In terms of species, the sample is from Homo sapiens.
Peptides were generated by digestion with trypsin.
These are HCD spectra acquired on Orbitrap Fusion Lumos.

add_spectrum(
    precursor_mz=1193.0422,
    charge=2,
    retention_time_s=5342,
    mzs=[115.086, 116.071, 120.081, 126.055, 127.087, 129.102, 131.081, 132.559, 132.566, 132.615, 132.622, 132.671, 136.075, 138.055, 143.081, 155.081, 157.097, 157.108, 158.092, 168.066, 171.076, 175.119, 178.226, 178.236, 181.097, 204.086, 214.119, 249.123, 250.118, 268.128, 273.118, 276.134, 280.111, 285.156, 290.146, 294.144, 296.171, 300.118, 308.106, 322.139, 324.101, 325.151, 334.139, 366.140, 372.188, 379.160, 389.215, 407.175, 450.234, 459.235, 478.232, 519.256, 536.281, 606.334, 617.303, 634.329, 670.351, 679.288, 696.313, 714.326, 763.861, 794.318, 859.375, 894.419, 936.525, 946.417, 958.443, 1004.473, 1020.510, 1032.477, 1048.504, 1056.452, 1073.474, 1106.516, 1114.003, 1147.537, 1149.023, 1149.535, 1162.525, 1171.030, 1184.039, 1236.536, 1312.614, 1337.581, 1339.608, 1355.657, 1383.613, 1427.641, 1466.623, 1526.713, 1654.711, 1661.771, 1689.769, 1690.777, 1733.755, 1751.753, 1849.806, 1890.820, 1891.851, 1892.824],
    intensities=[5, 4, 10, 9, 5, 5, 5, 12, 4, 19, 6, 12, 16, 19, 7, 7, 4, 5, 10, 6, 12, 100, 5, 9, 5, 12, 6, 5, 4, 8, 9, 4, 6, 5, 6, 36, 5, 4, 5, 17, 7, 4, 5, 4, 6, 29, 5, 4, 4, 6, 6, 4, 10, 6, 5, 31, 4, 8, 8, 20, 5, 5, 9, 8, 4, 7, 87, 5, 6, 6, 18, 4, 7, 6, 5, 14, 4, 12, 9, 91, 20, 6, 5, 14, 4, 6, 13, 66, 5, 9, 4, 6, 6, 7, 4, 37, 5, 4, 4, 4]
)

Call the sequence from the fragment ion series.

The precursor ion (m/z 1193.0422, charge 2+) has a neutral mass of 2384.070 Da.

Take water plus a proton (19.018) as the start and read the y series from the C-terminus:
y1 175.119: +156.101 = R
y2 290.146: +115.027 = D
y3 389.215: +99.069 = V
y4 536.281: +147.066 = F
y5 696.313: +160.032 = C(+57.02)
y6 859.375: +163.062 = Y
y7 958.443: +99.068 = V
y8 1073.474: +115.031 = D
y9 1236.536: +163.062 = Y
y10 1337.581: +101.045 = T
y11 1466.623: +129.042 = E
y13 1654.711: +188.088 = a gap that could be S + T
y14 1751.753: +97.042 = P
Mass difference, last y ion to MH+: 633.32 = a gap, left open

b ions, from the N-terminus, starting at a proton (1.007):
b? 322.139: +321.132 = a gap, left open
b? 379.160: +57.021 = G
b? 478.232: +99.072 = V
b? 634.329: +156.097 = R
b? 1048.504: +414.175 = a gap, left open
b? 1312.614: +264.110 = a gap that could be T + Y
b? 1427.641: +115.027 = D
b? 1526.713: +99.072 = V
b? 1689.769: +163.056 = Y
b? 1849.806: +160.037 = C(+57.02)

Combined: [321.132]GVRP[188.088]ETYDVYC[Carbamidomethyl]FVDR. These steps give only the mass of each gap.

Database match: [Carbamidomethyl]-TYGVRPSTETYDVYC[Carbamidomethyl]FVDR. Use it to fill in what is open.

The gap of 321.132 is [Carbamidomethyl]-TY, calculated 321.132.
The gap of 188.088 is ST, calculated 188.080.
Whole peptide: calculated 2384.074 Da, measured 2384.070.

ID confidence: 85%
Interpreted peaks: y1 175.119 | y2 290.146 | y3 389.215 | y4 536.281 | y5 696.313 | y6 859.375 | y7 958.443 | y8 1073.474 | y9 1236.536 | y10 1337.581 | y11 1466.623 | y13 1654.711 | y14 1751.753 | y17++ 1032.477 | y18++ 1114.003 | b2 322.139 | b3 379.160 | b4 478.232 | b5 634.329 | b9 1048.504 | b11 1312.614 | b12 1427.641 | b12++ 714.326 | b13 1526.713 | b13++ 763.861 | b14 1689.769 | b15 1849.806 | y1-H2O 157.108 | y1-NH3 158.092 | y2-NH3 273.118 | y3-NH3 372.188 | y4-NH3 519.256 | y5-NH3 679.288 | y8-NH3 1056.452 | y14-H2O 1733.755 | y15-NH3 1890.820 | b5-NH3 617.303 | a1 131.081 | a2 294.144 | a4 450.234 | a5 606.334 | a9 1020.510 | a14 1661.771 | prec-H2O++ 1184.039 | internal-GV-CO 129.102 | internal-GV 157.097 | internal-C[Carbamidomethyl]F-CO 280.111 | internal-C[Carbamidomethyl]F 308.106 | internal-YC[Carbamidomethyl] 324.101 | internal-C[Carbamidomethyl]FV 407.175 | immonium F 120.081 | immonium Y 136.075 | b14 13C 1690.777